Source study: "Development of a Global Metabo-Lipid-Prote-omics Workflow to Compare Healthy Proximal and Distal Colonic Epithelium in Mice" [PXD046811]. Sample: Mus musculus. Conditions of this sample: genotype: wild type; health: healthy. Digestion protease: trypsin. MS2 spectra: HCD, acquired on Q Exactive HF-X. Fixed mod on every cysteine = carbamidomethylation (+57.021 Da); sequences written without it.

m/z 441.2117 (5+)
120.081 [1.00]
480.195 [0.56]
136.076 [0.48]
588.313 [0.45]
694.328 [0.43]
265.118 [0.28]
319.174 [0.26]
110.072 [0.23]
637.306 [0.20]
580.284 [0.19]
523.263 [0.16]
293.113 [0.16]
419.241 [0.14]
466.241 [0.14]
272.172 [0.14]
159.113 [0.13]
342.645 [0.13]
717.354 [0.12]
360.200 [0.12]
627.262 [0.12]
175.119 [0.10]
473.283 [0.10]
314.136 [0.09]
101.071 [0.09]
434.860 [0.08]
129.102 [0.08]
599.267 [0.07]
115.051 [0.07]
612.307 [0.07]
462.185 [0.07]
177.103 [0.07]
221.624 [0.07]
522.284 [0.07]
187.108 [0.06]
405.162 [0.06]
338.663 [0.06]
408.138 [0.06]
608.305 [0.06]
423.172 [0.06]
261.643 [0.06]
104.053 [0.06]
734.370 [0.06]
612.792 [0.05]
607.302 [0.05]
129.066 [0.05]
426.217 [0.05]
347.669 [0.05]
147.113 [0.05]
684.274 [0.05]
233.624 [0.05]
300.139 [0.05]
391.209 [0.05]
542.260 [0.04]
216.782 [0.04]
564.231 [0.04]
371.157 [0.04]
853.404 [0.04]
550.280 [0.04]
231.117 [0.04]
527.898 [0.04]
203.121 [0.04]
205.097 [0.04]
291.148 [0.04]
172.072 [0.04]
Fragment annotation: 147.113 -> y1+; 564.231 -> y4+; 527.898 -> y13+++; 599.267 -> y15+++; 522.284 -> b4+; 261.643 -> b4++; 129.102 -> y1-H2O+; 734.370 -> b6-H2O+; 104.053 -> immonium M; 110.072 -> immonium H; 120.081 -> immonium F
Peptide candidates:
1. LRHDVMAHVHTFGHCCPK [90%]
Modified residues: only the fixed ones; Chemical formula: C94H144N32O24S3; Precursor mass error: +1.3 ppm; Matched intensity: 22%; Bond coverage: 5 of 17; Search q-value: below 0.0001; Protein match: Adenylosuccinate lyase (Adsl, P54822); Organism: Mus musculus